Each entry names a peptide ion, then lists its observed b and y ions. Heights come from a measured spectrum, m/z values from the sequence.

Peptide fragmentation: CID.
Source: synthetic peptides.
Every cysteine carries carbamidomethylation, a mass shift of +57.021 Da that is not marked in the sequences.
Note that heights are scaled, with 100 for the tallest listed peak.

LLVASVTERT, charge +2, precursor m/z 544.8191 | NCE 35
- 227.175=44 [b2]
- 276.167=5 [y2]
- 326.244=26 [b3]
- 346.682=1 [y6++]
- 382.201=1 [y7++]
- 397.281=20 [b4]
- 405.209=16 [y3]
- 431.735=21 [y8++]
- 484.313=12 [b5]
- 485.290=100 [b9++]
- 488.277=5 [y9++]
- 506.257=56 [y4]
- 583.381=15 [b6]
- 605.325=23 [y5]
- 684.429=5 [b7]
- 692.357=60 [y6]
- 763.394=72 [y7]
- 813.472=2 [b8]
- 862.463=96 [y8]
- 969.573=6 [b9]
- 975.547=2 [y9]

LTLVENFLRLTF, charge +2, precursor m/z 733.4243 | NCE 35
- 215.139=2 [b2]
- 267.134=9 [y2]
- 328.223=1 [b3]
- 380.218=7 [y3]
- 427.292=4 [b4]
- 520.282=2 [y8++]
- 536.319=24 [y4]
- 543.819=49 [b9++]
- 556.334=4 [b5]
- 569.816=2 [y9++]
- 600.361=36 [b10++]
- 626.358=3 [y10++]
- 649.403=10 [y5]
- 650.885=100 [b11++]
- 670.377=2 [b6]
- 676.882=3 [y11++]
- 796.472=5 [y6]
- 817.445=3 [b7]
- 910.515=9 [y7]
- 930.529=8 [b8]
- 1039.557=15 [y8]
- 1086.631=37 [b9]
- 1138.625=5 [y9]
- 1199.715=33 [b10]
- 1251.710=2 [y10]
- 1300.762=4 [b11]
- 1352.757=1 [y11]

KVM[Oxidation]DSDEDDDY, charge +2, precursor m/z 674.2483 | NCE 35
- 228.171=1 [b2]
- 297.108=23 [y2]
- 375.206=15 [b3]
- 411.171=1 [b7++]
- 412.135=5 [y3]
- 468.684=1 [b8++]
- 490.233=6 [b4]
- 526.198=3 [b9++]
- 527.162=20 [y4]
- 577.265=11 [b5]
- 583.711=67 [b10++]
- 656.205=29 [y5]
- 692.292=13 [b6]
- 771.232=8 [y6]
- 821.335=34 [b7]
- 858.264=5 [y7]
- 936.362=19 [b8]
- 973.291=15 [y8]
- 1051.388=47 [b9]
- 1120.326=5 [y9]
- 1166.415=100 [b10]
- 1219.394=1 [y10]

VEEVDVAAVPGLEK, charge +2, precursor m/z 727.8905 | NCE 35
- 229.118=3 [b2]
- 276.155=1 [y2]
- 357.213=1 [y7++]
- 358.161=7 [b3]
- 389.239=1 [y3]
- 442.266=1 [y9++]
- 446.261=2 [y4]
- 457.229=6 [b4]
- 499.779=1 [y10++]
- 543.314=100 [y5]
- 549.314=1 [y11++]
- 572.256=12 [b5]
- 613.835=3 [y12++]
- 642.382=40 [y6]
- 671.325=28 [b6]
- 678.356=1 [y13++]
- 713.419=43 [y7]
- 742.362=15 [b7]
- 784.456=63 [y8]
- 813.399=37 [b8]
- 883.525=14 [y9]
- 912.467=69 [b9]
- 998.552=26 [y10]
- 1009.520=1 [b10]
- 1066.542=1 [b11]
- 1097.620=8 [y11]
- 1179.626=3 [b12]
- 1226.663=7 [y12]
- 1308.668=2 [b13]
- 1355.705=1 [y13]